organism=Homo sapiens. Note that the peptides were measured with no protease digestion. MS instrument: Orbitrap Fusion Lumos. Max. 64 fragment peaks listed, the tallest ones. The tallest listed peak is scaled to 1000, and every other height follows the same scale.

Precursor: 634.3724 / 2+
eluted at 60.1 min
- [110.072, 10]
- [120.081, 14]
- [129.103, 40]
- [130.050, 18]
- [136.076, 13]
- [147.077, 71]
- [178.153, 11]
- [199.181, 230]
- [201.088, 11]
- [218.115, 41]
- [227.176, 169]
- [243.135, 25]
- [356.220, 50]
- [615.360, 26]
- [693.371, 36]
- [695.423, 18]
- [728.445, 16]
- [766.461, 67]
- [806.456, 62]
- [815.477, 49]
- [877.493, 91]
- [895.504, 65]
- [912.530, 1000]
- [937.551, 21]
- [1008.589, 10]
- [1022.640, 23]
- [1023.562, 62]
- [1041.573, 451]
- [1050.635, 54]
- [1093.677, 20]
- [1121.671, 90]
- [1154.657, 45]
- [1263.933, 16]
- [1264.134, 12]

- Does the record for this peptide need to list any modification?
  No, none to report.

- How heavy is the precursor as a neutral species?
  The value is 1266.730 Da, the product of (m/z − 1.00728) and 2.

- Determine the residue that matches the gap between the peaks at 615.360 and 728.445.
  That is a gap of 113.085, so it matches leucine or isoleucine (L/I) (residue mass 113.084).

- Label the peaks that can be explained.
  147.077  y(1) +Q
218.115  y(2) +A
615.360  y(5) +RQL
728.445  y(6) +L
815.477  y(7) +S
912.530  y(8) +P
1041.573  y(9) +E
1154.657  y(10) +I
227.176  b(2) +II
356.220  b(3) +E
937.551  b(8)
1050.635  b(9) +L
1121.671  b(10) +A
130.050  y(1)-NH3
201.088  y(2)-NH3
895.504  y(8)-NH3
1023.562  y(9)-H2O
199.181  a(2)
1022.640  a(9)
1093.677  a(10)
243.135  internal IE
695.423  internal PSLRQL

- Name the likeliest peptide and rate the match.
  IIEPSLRQLAQ
Chance of being right: 0.99

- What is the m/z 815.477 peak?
  The peak at m/z 815.477 is y(7): the last 7 residues (SLRQLAQ), charge 1+.